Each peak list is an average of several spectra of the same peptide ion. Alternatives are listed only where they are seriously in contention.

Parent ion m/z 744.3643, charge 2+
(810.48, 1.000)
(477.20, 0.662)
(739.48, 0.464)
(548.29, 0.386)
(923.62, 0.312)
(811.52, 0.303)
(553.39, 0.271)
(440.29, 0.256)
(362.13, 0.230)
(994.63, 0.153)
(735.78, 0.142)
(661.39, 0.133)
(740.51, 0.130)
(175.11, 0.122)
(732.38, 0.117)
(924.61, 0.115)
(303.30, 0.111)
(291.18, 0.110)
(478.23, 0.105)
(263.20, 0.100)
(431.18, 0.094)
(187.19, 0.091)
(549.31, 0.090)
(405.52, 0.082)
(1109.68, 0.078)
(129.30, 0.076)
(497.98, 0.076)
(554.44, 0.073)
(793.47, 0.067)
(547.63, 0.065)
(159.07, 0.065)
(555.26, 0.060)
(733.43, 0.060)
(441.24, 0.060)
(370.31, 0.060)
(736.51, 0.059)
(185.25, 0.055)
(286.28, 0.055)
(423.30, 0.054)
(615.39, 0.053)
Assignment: C[+57.0215]FADAIAWLHQR (prob. 99%)
PTMs: carbamidomethylation on C1
Calculated monoisotopic mass: 1486.7140 Da
Intensity explained: 61%
Assigned peaks:
159.07 immonium W
175.11 y(1)
286.28 y(2)-17
291.18 b(2)-17
303.30 y(2)
423.30 y(3)-17
440.29 y(3)
441.24 y(3) 13C
497.98 y(8)(2+)
553.39 y(4)
554.44 y(4) 13C
732.38 b(7)-17
733.43 b(7)-17 13C
739.48 y(5)
740.51 y(5) 13C
793.47 y(6)-17
810.48 y(6)
811.52 y(6) 13C
923.62 y(7)
924.61 y(7) 13C
994.63 y(8)
1109.68 y(9)

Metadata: The sample under study is from Zea mays. Note that fragmentation was by HCD. MS2 resolution: low (0.5 m/z tolerance).